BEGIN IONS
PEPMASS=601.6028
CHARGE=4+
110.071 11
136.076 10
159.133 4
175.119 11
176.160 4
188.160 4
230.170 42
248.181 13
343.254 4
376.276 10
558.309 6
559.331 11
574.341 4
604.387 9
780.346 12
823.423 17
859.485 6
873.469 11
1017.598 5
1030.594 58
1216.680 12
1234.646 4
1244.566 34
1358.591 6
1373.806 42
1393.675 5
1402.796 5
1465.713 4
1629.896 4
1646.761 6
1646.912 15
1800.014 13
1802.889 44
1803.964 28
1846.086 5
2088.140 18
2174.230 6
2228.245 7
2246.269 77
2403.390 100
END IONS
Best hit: [+229.1629]-NVDK[+229.1629]DPAK[+229.1629]EDVEK[+229.1629] (90%)
Molecular formula: C94[13C]16H183N21[15N]4O33
Calculated mass: 2402.3828 Da
Precursor error: -0.3 ppm
Matched intensity: 42%
Bond coverage: 4 of 12
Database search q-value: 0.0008
Species: Homo sapiens
Ions assigned: 230.170: tag ion, 376.276: y(1), 558.309: b(3), 604.387: y(3), 1030.594: b(5), 1373.806: y(8), 1800.014: b(10), 1846.086: y(10), 2403.390: parent

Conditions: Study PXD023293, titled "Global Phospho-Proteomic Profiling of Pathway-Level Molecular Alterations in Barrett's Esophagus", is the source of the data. Material from Homo sapiens was analysed. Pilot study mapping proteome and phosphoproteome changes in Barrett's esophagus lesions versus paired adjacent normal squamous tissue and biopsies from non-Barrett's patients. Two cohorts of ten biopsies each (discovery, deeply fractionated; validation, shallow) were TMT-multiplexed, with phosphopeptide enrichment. The sample: material: esophageal biopsy; multiplexed: Barrett's esophagus, paired adjacent normal and non-Barrett's control biopsies. The protein sample was treated with trypsin for digestion. Instrument used: Q Exactive HF-X. Note that fragments of known charge are reported as if singly charged.